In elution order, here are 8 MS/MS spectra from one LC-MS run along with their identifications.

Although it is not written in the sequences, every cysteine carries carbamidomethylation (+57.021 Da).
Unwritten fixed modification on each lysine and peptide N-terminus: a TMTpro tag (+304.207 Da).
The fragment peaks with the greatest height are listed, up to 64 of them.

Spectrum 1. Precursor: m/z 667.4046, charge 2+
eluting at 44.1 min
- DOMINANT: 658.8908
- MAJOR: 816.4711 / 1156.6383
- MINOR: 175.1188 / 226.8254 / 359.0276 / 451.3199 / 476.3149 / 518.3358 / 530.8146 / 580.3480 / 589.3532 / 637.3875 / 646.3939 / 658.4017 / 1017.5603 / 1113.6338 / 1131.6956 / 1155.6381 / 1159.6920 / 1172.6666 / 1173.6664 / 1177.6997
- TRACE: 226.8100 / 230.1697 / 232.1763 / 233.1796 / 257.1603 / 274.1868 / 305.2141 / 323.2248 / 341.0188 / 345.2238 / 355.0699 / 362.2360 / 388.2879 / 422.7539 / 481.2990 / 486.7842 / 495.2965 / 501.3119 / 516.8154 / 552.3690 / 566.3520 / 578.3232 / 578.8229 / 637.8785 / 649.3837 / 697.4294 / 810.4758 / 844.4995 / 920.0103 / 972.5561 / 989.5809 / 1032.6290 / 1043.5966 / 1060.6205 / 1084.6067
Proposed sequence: GRPVFQAVR - high
Mods: only the fixed ones
Error: -0.3 ppm
Measured neutral mass: 1332.795 Da
Fragment assignments: y(1)+ 175.12; y(2)-NH3+ 257.16; y(2)+ 274.19; cleaved tag 305.21; y(3)+ 345.22; b(1)+ 362.24; b(5)-NH3++ 422.75; b(6)++ 495.30; b(2)-NH3+ 501.31; b(2)+ 518.34; b(7)++ 530.81; b(8)++ 580.35; prec-H2O++ 658.40; prec-NH3++ 658.89; b(4)-NH3+ 697.43; y(7)+ 816.47; b(5)-NH3+ 844.50; b(6)+ 989.58; a(7)+ 1032.63; b(7)-NH3+ 1043.60; b(7)+ 1060.62; a(8)+ 1131.70; b(8)+ 1159.69

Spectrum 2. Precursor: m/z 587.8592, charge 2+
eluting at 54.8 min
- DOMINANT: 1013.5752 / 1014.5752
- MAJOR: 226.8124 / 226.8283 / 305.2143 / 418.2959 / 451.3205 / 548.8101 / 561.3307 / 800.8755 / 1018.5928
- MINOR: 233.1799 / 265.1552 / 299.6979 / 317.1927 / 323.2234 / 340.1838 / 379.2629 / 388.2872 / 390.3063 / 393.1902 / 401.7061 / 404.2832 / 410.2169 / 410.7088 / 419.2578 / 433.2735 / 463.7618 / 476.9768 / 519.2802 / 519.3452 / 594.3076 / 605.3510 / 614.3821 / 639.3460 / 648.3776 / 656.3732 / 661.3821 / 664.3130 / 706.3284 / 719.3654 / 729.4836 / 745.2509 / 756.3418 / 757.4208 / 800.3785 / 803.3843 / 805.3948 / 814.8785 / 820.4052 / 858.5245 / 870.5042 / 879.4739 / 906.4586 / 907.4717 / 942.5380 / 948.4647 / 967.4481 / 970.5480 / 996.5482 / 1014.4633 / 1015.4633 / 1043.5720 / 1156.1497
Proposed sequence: LTPIEAAR - fairly high
Mods: only the fixed ones
Error: -0.3 ppm
Measured neutral mass: 1173.704 Da
Fragment assignments: cleaved tag 305.21; y(3)+ 317.19; a(1)+ 390.31; b(1)+ 418.30; b(2)+ 519.35; y(6)-NH3+ 639.35; y(6)+ 656.37; b(4)+ 729.48; y(7)+ 757.42; b(5)+ 858.52

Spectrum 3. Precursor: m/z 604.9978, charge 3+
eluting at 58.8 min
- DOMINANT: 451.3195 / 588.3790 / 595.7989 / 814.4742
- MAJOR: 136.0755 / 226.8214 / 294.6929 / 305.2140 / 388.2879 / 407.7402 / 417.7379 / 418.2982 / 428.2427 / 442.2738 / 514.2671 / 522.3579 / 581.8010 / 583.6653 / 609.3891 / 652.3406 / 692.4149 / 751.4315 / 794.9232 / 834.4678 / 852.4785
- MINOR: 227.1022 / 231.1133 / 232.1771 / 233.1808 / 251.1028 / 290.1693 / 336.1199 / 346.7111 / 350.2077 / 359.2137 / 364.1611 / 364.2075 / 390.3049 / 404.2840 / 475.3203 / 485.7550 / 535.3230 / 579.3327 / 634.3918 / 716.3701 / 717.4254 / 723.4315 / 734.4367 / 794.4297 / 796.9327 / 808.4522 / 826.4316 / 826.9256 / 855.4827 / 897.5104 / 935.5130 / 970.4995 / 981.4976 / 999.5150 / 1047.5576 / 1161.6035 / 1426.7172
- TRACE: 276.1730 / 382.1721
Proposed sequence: LGEFTM(ox)PEHK - high
Mods: oxidation on M6
Error: -1.2 ppm
Measured neutral mass: 1811.972 Da
Fragment assignments: y(2)++ 294.69; cleaved tag 305.21; y(3)-H2O++ 350.21; y(3)++ 359.21; int(PEH) 364.16; a(1)+ 390.30; y(4)++ 407.74; b(1)+ 418.30; y(1)+ 451.32; b(2)+ 475.32; prec-CH4SO+++ 583.67; y(2)+ 588.38; y(3)+ 717.43; a(4)+ 723.43; b(4)+ 751.43; y(4)+ 814.47; b(5)-H2O+ 834.47; b(5)+ 852.48; y(5)-CH4SO+ 897.51; b(6)-CH4SO+ 935.51; b(6)-H2O+ 981.50; b(6)+ 999.52; b(8)-CH4SO+ 1161.60

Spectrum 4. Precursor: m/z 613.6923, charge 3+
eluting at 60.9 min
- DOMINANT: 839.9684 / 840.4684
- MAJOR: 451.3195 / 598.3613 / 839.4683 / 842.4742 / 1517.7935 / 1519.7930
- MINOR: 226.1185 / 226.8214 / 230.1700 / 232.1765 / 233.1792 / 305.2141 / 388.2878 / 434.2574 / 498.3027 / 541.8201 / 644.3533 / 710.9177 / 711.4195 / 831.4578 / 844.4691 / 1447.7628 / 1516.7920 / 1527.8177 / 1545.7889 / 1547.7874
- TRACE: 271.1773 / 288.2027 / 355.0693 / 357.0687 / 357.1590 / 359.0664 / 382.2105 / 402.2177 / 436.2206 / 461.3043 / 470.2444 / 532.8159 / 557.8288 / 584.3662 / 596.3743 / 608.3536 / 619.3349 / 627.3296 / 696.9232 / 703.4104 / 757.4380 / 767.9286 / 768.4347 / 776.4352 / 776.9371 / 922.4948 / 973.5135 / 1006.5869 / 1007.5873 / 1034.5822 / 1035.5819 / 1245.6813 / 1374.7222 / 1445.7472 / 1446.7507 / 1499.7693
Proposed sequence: EKESLPQMLR - fairly high
Mods: only the fixed ones
Error: -1.6 ppm
Measured neutral mass: 1838.055 Da
Fragment assignments: y(2)-NH3+ 271.18; y(2)+ 288.20; cleaved tag 305.21; y(3)-NH3+ 402.22; b(1)+ 434.26; b(3)++ 498.30; b(4)-H2O++ 532.82; b(4)++ 541.82; b(5)++ 598.36; y(5)-NH3+ 627.33; y(5)+ 644.35; y(9)++ 703.41; b(7)++ 710.92; b(7)++ M+1 711.42; y(6)+ 757.44; b(8)-NH3++ 767.93; b(8)++ 776.44; b(8)++ M+1 776.94; y(7)+ 844.47; y(8)+ 973.51

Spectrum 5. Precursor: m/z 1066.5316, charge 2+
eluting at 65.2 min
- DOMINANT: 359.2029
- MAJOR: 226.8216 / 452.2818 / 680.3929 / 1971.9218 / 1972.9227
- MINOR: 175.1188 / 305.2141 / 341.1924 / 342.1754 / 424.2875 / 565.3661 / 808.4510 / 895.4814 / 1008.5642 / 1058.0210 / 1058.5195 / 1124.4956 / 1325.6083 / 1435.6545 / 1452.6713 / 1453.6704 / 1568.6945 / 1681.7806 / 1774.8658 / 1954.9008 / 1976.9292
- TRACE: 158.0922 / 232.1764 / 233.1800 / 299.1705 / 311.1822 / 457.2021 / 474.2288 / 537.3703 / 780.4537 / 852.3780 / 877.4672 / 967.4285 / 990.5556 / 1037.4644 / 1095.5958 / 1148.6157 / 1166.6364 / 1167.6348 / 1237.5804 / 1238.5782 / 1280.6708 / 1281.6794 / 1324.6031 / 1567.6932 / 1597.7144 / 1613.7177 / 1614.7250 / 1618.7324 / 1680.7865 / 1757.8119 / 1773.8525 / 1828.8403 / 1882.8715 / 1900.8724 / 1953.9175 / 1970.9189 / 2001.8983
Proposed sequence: FIDQSISANTNYDPSR - high
Mods: only the fixed ones
Error: -0.9 ppm
Measured neutral mass: 2131.049 Da
Fragment assignments: y(1)-NH3+ 158.09; y(1)+ 175.12; cleaved tag 305.21; y(3)-H2O+ 341.19; y(3)-NH3+ 342.18; y(3)+ 359.20; a(1)+ 424.29; b(1)+ 452.28; y(4)-NH3+ 457.20; y(4)+ 474.23; a(2)+ 537.37; b(2)+ 565.37; b(3)+ 680.39; a(4)+ 780.45; b(4)+ 808.45; y(7)+ 852.38; b(5)-H2O+ 877.47; b(5)+ 895.48; b(6)-H2O+ 990.56; b(6)+ 1008.56; y(9)+ 1037.46; prec-NH3++ 1058.02; prec-NH3++ M+1 1058.52; b(7)+ 1095.60; y(10)+ 1124.50; b(8)-H2O+ 1148.62; b(8)+ 1166.64; b(8)+ M+1 1167.63; y(11)+ 1237.58; y(11)+ M+1 1238.58; b(9)+ 1280.67; b(9)+ M+1 1281.68; y(12)+ 1324.60; y(12)+ M+1 1325.61; y(13)-NH3+ 1435.65; y(13)+ 1452.67; y(13)+ M+1 1453.67; y(14)+ 1567.69; y(15)+ 1680.79; b(13)+ 1773.85

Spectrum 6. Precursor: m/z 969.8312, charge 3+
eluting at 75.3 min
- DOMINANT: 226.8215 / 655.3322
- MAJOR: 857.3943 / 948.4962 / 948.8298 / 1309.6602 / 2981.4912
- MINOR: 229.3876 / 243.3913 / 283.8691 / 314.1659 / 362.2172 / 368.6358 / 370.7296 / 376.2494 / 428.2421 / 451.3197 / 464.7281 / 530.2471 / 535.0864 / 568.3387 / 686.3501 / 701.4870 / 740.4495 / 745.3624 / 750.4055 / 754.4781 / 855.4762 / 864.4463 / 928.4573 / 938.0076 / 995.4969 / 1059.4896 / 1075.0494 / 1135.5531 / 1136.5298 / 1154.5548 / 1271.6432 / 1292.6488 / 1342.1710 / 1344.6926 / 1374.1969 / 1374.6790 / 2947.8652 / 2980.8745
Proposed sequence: AM(ox)YQNMLVVIDPNQDDQPALRR - fairly high
Mods: oxidation on M2
Error: +0.5 ppm
Measured neutral mass: 2906.472 Da
Fragment assignments: y(6)-NH3++ 362.22; y(6)++ 370.73; b(1)+ 376.25; y(7)++ 428.24; y(11)++ 655.33; b(3)+ 686.35; y(6)+ 740.45; b(4)-CH4SO+ 750.41; y(7)+ 855.48; b(5)-CH4SO+ 864.45; b(5)+ 928.46; prec-CH4SO+++ 948.50; prec-CH4SO+++ M+1 948.83; b(6)-CH4SO+ 995.50; b(6)+ 1059.49; b(7)-H2O+ 1154.55; b(8)+ 1271.64; y(11)+ 1309.66

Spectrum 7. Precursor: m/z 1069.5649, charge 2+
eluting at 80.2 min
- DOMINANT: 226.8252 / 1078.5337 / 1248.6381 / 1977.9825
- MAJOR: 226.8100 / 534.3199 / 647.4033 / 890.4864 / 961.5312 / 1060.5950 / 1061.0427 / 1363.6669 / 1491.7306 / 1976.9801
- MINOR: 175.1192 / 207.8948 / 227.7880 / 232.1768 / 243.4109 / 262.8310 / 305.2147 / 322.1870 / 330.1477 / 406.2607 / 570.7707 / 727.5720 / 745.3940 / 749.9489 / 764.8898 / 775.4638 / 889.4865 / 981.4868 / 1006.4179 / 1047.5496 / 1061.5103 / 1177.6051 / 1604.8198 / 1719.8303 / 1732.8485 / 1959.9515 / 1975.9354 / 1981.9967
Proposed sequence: TQLQDAVPMTLGQEFR - high
Mods: only the fixed ones
Error: -0.5 ppm
Measured neutral mass: 2137.115 Da
Fragment assignments: y(1)+ 175.12; cleaved tag 305.21; y(2)+ 322.19; int(PMT) 330.15; b(1)+ 406.26; b(2)+ 534.32; b(3)+ 647.40; b(4)+ 775.46; b(5)+ 890.49; b(6)+ 961.53; y(8)+ 981.49; b(7)+ 1060.60; prec-NH3++ 1061.04; y(9)-NH3+ 1061.51; y(9)+ 1078.53; y(10)+ 1177.61; y(11)+ 1248.64; y(12)+ 1363.67; y(13)+ 1491.73; y(14)+ 1604.82; y(15)+ 1732.85

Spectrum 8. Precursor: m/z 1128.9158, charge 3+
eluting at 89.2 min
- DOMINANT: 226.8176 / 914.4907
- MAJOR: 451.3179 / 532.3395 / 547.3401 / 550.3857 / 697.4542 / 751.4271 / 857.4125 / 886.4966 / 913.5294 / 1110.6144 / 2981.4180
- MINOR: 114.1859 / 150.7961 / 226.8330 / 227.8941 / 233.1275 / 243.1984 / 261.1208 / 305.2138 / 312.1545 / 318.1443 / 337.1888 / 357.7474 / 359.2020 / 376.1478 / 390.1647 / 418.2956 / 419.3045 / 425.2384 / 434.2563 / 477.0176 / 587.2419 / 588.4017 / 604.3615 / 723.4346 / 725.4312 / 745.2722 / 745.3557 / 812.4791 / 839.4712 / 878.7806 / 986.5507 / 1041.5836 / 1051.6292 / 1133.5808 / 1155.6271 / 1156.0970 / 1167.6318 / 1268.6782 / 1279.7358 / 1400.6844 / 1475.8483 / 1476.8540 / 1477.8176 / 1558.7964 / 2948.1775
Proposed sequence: EIGFYPVGTGPYELDTWNQTDFVK - high
Mods: only the fixed ones
Error: +1.3 ppm
Measured neutral mass: 3383.726 Da
Fragment assignments: int(YP-CO) 233.13; int(YP) 261.12; cleaved tag 305.21; int(GPY) 318.14; int(PYE) 390.16; b(1)+ 434.26; y(1)+ 451.32; b(2)+ 547.34; y(2)+ 550.39; b(3)+ 604.36; y(3)+ 697.45; a(4)+ 723.43; b(4)+ 751.43; y(4)+ 812.48; a(5)+ 886.50; y(5)+ 913.53; b(5)+ 914.49; y(6)+ 1041.58; b(7)+ 1110.61; y(7)+ 1155.63; b(8)+ 1167.63; b(9)+ 1268.68
Likely also present: INPIEDM(ox)PYDENGTPVDIVLNPLGVPSR (3+, m/z 1128.92): y(3)+ 359.20; b(2)+ 532.34; y(7)+ 725.43; y(8)+ 839.47; b(7)+ 1133.58; y(12)+ 1279.74; y(14)+ 1475.85

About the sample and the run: Cleavage enzyme: trypsin. Data were collected on Orbitrap Fusion Lumos.